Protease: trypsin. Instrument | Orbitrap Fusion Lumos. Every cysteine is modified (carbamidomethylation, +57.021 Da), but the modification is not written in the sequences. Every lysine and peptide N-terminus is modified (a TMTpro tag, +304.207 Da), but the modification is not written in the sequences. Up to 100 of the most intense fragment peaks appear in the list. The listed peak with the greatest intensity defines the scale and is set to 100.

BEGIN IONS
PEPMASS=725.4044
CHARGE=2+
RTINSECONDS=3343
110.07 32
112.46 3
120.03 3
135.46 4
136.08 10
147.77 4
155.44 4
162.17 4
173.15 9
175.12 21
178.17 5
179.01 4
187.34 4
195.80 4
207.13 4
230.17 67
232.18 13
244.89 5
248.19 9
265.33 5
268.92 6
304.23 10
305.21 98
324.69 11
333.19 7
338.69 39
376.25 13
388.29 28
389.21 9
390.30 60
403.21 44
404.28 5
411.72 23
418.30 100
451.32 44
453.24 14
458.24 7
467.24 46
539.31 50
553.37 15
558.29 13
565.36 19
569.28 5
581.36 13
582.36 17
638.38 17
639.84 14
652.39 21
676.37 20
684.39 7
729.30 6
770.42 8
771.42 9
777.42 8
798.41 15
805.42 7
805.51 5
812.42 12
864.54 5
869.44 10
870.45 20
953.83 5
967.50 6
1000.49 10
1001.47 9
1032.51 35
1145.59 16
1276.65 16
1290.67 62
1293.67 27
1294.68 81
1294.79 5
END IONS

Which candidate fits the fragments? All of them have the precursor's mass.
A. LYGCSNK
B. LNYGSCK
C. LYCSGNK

A
The counts of b and y ions that match are 10 for A, 3 for B and 6 for C.

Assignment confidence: high, 99%
Identified fragments: 136.08 imm Y | 305.21 cleaved tag | 390.30 a1 | 418.30 b1 | 451.32 y1 | 553.37 a2 | 565.36 y2 | 581.36 b2 | 638.38 b3 | 652.39 y3 | 770.42 a4 | 798.41 b4 | 812.42 y4 | 869.44 y5 | 1032.51 y6